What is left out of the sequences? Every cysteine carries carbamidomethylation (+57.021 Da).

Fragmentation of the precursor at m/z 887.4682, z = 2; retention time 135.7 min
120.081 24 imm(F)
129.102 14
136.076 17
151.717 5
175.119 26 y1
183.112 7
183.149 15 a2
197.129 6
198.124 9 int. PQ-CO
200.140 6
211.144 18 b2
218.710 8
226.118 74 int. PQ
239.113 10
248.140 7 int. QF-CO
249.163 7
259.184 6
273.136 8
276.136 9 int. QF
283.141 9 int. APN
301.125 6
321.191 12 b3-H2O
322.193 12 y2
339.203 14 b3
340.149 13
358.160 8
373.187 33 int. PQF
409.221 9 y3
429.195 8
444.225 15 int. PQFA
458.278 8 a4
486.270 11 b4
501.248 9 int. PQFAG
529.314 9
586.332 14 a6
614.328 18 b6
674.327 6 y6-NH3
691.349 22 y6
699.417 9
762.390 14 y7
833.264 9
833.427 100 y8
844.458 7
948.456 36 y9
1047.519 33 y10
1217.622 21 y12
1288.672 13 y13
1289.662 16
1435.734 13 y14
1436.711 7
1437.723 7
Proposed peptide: LPQFAGIVN(deam)AAPNASFR
Conf.: 99%
Lower-ranked matches: none
Theoretical neutral mass: 1772.9210 Da | Explained intensity: 76% | Cleavages seen: 13 of 16 | Protein's organism: Proteus mirabilis | Observed mass: 1772.922 Da | Order taken from the database: L1-P2, P12-A14

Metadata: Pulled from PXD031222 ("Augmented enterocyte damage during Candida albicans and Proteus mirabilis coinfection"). The study's record names Candida albicans and Proteus mirabilis HI4320. Conditions of this sample: strain: HI4320; medium: KBM cell culture medium; treatment: none (unconditioned medium); time: 5 h. The proteins underwent trypsin digestion. Data acquired on Q Exactive HF.